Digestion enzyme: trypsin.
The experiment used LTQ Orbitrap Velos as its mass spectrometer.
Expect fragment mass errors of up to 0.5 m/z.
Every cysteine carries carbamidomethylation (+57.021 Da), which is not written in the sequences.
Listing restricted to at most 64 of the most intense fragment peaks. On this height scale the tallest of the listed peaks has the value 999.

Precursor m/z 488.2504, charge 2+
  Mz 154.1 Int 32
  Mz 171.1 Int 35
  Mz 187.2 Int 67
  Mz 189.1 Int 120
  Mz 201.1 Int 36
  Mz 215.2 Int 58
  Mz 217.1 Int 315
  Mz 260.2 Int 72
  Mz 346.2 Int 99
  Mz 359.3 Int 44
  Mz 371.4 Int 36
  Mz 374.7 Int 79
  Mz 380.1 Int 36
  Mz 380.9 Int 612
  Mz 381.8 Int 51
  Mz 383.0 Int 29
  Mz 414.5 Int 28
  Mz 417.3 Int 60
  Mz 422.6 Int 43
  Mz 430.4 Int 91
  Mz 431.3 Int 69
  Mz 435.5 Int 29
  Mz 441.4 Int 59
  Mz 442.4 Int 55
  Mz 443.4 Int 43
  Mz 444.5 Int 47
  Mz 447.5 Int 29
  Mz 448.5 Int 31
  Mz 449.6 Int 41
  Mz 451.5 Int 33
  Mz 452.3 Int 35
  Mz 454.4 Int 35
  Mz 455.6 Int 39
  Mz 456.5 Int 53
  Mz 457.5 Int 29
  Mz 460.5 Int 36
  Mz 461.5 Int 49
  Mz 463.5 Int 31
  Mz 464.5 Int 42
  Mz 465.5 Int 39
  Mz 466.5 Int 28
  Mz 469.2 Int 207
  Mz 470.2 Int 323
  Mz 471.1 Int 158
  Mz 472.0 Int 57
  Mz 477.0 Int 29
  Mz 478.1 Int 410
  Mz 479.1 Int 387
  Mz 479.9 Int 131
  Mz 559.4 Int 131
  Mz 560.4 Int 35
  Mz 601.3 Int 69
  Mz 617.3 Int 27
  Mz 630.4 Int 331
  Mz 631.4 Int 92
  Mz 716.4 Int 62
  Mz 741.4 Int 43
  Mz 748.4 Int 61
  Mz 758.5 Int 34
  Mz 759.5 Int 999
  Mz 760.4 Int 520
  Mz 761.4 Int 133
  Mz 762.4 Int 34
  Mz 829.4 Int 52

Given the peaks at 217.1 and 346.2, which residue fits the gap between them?
It works out to 129.1, which fits glutamate (E) (residue mass 129.0).

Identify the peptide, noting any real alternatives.
SEEAEAVLK (0.99)

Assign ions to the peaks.
a2+	189.1
b2+	217.1
y2+	260.2
b3+	346.2
y3+	359.3
b4+	417.3
y4+	430.4
y5+	559.4
y5+ isotope	560.4
b6+	617.3
y6+	630.4
y6+ isotope	631.4
b7+	716.4
y7-H2O+	741.4
y7+	759.5
y7+ isotope	760.4
b8+	829.4

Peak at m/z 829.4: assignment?
Peak m/z 829.4 -> b8+: the first 8 residues (SEEAEAVL), charge 1+.

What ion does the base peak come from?
m/z 759.5 is identified as y7+, representing the last 7 residues (EAEAVLK), charge 1+.